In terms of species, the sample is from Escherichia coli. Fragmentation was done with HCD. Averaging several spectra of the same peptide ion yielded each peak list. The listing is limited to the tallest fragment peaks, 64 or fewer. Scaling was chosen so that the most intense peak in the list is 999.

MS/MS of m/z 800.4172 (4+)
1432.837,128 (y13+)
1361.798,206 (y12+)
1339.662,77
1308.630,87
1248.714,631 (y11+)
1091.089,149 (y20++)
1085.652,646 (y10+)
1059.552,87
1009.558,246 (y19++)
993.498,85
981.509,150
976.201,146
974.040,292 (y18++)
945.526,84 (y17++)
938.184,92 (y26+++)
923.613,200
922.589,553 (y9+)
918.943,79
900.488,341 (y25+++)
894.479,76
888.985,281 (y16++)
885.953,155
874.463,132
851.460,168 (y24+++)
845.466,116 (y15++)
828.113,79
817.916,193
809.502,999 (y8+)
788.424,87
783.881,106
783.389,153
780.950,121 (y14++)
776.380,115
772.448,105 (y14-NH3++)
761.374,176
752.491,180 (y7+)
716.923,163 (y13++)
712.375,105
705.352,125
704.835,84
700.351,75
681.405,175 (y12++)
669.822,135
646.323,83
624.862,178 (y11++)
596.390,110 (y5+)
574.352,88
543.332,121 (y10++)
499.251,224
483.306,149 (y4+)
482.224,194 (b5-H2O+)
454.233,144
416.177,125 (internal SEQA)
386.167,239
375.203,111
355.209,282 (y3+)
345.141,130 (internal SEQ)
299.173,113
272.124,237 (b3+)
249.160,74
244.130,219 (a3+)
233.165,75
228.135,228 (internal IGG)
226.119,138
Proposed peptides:
#1 N(+0.98)GVN(+0.98)LFAGDKYAGLSEQALYYIGGVIKHAK (0.99)
PTMs: deamidation on N1 and deamidation on N4; Elemental formula: C147H224N36O44; Bond coverage: 21 of 29; Source protein: Glutamine synthetase (glnA, P0A9C5); Species: Escherichia coli